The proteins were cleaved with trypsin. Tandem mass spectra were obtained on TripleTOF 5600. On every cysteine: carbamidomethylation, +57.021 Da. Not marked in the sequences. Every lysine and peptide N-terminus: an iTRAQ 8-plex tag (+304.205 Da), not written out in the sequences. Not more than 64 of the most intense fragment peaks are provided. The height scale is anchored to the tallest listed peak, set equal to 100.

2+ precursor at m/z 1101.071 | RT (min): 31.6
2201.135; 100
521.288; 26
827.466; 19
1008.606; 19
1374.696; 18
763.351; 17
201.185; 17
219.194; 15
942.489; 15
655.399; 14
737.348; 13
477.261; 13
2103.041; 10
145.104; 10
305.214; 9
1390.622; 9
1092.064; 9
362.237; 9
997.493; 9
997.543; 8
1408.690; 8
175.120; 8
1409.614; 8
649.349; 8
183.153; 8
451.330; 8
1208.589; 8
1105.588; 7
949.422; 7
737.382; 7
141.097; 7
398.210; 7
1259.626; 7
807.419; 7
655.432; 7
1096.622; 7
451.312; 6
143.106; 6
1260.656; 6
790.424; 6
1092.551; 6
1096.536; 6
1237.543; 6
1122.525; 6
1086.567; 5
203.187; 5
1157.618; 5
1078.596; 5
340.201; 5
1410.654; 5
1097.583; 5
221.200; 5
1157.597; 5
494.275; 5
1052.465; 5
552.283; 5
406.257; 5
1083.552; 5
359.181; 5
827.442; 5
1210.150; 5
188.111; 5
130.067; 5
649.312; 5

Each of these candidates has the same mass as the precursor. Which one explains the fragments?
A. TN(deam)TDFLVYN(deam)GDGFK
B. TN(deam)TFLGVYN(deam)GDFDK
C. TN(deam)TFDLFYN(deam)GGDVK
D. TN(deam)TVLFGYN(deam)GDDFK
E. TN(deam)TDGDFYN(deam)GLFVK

TN(deam)TDFLVYN(deam)GDGFK, option A. b and y ions matched to peaks: 9 for A, 3 for B, 3 for C, 3 for D and 4 for E.

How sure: 95%
Ions assigned: b2 521.288, y5 827.466, b9 1374.696, y6 942.489, y3 655.399, b4 737.348, prec-H2O++ 1092.064, b6 997.493, b8 1259.626, y1 451.312, prec-NH3++ 1092.551, b1 406.257